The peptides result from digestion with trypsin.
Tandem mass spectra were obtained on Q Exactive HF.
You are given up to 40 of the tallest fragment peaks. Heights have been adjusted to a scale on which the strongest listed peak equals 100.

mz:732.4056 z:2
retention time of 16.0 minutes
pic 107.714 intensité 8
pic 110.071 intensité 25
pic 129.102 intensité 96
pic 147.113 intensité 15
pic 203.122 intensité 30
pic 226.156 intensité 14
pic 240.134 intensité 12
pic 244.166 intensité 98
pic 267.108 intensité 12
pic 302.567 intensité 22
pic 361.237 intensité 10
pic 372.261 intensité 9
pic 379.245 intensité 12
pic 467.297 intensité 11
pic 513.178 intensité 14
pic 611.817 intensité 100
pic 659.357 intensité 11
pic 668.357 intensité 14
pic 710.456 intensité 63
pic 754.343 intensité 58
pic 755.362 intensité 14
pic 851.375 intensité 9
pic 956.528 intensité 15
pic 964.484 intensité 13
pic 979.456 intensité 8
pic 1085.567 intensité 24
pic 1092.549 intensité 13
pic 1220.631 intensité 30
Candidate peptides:
1. KIHEMDPLQKPK (0.50)
2. KLHEMDPLQKPK (0.50)
Neutral mass: 1462.797 Da
Identified fragments (top candidate):
pic 107.714 intensité 8 = unassigned
pic 110.071 intensité 25 = H immonium
pic 129.102 intensité 96 = y1-H2O
pic 147.113 intensité 15 = y1
pic 203.122 intensité 30 = unassigned
pic 226.156 intensité 14 = y2-H2O
pic 240.134 intensité 12 = unassigned
pic 244.166 intensité 98 = y2
pic 267.108 intensité 12 = internal HE
pic 302.567 intensité 22 = unassigned
pic 361.237 intensité 10 = b3-H2O
pic 372.261 intensité 9 = y3
pic 379.245 intensité 12 = b3
pic 467.297 intensité 11 = internal PLQK
pic 513.178 intensité 14 = internal HEMD
pic 611.817 intensité 100 = y10++
pic 659.357 intensité 11 = b11++
pic 668.357 intensité 14 = y11++
pic 710.456 intensité 63 = y6
pic 754.343 intensité 58 = unassigned
pic 755.362 intensité 14 = unassigned
pic 851.375 intensité 9 = unassigned
pic 956.528 intensité 15 = y8
pic 964.484 intensité 13 = b8
pic 979.456 intensité 8 = unassigned
pic 1085.567 intensité 24 = y9
pic 1092.549 intensité 13 = b9
pic 1220.631 intensité 30 = unassigned